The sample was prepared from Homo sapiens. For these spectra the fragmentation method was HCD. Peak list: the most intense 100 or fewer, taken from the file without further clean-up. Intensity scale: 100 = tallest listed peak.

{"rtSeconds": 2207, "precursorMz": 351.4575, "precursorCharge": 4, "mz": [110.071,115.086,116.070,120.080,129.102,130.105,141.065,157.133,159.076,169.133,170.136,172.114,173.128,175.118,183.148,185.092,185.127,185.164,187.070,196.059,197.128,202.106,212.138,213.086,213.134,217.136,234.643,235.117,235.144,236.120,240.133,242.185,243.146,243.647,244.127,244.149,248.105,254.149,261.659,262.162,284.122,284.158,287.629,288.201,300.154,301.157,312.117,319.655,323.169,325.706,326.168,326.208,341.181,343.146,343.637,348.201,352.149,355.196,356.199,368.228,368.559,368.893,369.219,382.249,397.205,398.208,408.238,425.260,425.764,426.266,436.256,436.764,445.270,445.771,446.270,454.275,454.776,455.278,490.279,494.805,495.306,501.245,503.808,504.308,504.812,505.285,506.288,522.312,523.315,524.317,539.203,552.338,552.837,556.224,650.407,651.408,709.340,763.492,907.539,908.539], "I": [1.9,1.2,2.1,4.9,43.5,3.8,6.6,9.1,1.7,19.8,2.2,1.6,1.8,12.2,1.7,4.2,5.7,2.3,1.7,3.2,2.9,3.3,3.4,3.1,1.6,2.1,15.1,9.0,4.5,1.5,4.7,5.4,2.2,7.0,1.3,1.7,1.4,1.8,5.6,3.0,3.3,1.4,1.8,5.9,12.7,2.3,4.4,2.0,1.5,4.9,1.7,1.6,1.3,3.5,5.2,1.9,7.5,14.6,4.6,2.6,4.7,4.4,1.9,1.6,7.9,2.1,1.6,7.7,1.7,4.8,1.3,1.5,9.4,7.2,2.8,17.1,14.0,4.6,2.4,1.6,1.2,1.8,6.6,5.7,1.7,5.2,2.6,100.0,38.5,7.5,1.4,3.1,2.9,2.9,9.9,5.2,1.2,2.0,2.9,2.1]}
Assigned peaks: 175.12 is y(1) +R, 288.20 is y(2) +L, 425.26 is y(3) +H, 213.13 is y(3)++, 522.31 is y(4) +P, 261.66 is y(4)++, 650.41 is y(5) +K, 325.71 is y(5)++, 763.49 is y(6) +L, 382.25 is y(6)++, 907.54 is y(8) +GS, 454.28 is y(8)++, 503.81 is y(9)++ +V, 552.34 is y(10)++ +P, 368.56 is y(10)+++, 185.13 is b(2) +LA, 300.15 is b(3) +D, 397.21 is b(4) +P, 408.24 is y(3)-NH3, 505.29 is y(4)-NH3, 445.27 is y(8)-H2O++, 494.81 is y(9)-H2O++, 157.13 is a(2), 159.08 is internal AD-CO, 169.13 is internal PV-CO, 185.09 is internal DP-CO, 187.07 is internal AD, 197.13 is internal PV, 213.09 is internal DP, 235.12 is internal PH, 242.19 is internal LK, 244.13 is internal VGS, 254.15 is internal PVG, 284.12 is internal ADP, 341.18 is internal PVGS, 348.20 is internal PHL, 426.27 is internal SLKP, 110.07 is imm H, 170.14 is internal PV-CO iso1, 236.12 is internal PH iso1, 262.16 is y(4)++ iso1, 301.16 is b(3) iso1, 326.21 is y(5)++ iso1, 368.89 is y(10)+++ iso1, 398.21 is b(4) iso1, 445.77 is y(8)-H2O++ iso1, 446.27 is y(8)-H2O++ iso2, 454.78 is y(8)++ iso1, 455.28 is y(8)++ iso2, 495.31 is y(9)-H2O++ iso1, 504.31 is y(9)++ iso1, 504.81 is y(9)++ iso2, 506.29 is y(4)-NH3 iso1, 523.32 is y(4) iso1, 524.32 is y(4) iso2, 552.84 is y(10)++ iso1, 651.41 is y(5) iso1, 908.54 is y(8) iso1
Top hit: LADPVGSLKPHLR (99%)
Mods: none; Monoisotopic mass: 1401.8092 Da; Explained intensity: 69%; Neutral mass: 1401.801 Da